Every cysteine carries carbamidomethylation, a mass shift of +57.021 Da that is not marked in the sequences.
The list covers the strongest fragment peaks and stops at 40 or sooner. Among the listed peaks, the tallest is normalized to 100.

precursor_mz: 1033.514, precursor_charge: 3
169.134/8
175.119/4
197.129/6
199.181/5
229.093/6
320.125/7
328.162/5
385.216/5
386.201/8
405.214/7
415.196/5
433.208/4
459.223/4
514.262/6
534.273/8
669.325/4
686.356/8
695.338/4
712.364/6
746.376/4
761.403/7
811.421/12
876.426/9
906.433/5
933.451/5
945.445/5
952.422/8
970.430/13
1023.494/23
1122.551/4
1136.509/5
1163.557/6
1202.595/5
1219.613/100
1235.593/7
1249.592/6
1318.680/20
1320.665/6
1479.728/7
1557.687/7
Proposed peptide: FDGILGM[+15.9949]GYPSISVNNVVPVFDNLMQQK
Certainty: 0.90
Modifications: oxidation on M7; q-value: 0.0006; Protein match: Cathepsin D (Ctsd, G3I4W7); Measured neutral mass: 3097.520 Da
Interpreted peaks:
* 169.134 = internal VP-CO
* 197.129 = internal VP
* 229.093 = internal NN
* 320.125 = b3
* 328.162 = internal VNN
* 386.201 = y3-NH3
* 405.214 = a4
* 415.196 = b4-H2O
* 433.208 = b4
* 459.223 = internal PVFD
* 534.273 = y4
* 686.356 = b7-CH4SO
* 761.403 = y6
* 876.426 = y7
* 906.433 = b9-CH4SO
* 952.422 = b9-H2O
* 970.430 = b9
* 1023.494 = y8
* 1122.551 = y9
* 1136.509 = b11-H2O
* 1202.595 = y10-NH3
* 1219.613 = y10
* 1249.592 = b12-H2O
* 1318.680 = y11

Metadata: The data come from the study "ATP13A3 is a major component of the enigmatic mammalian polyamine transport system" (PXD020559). This sample is of Cricetulus griseus origin. The study asks why mutant Chinese hamster ovary cells (CHO-MG) take up less polyamine and resist the polyamine synthesis inhibitor MGBG. Label-free membrane proteomics compared four biological replicates each of wild-type CHO and CHO-MG cells, alongside genome sequencing and knockdown or complementation of ATP13A3. The sample: strain: CHO cells; material: cells; extract: membrane fraction. The protease here was trypsin. The instrument used was Q Exactive HF. Multiply charged fragments may be listed at their singly charged m/z, since the data were charge-deconvoluted.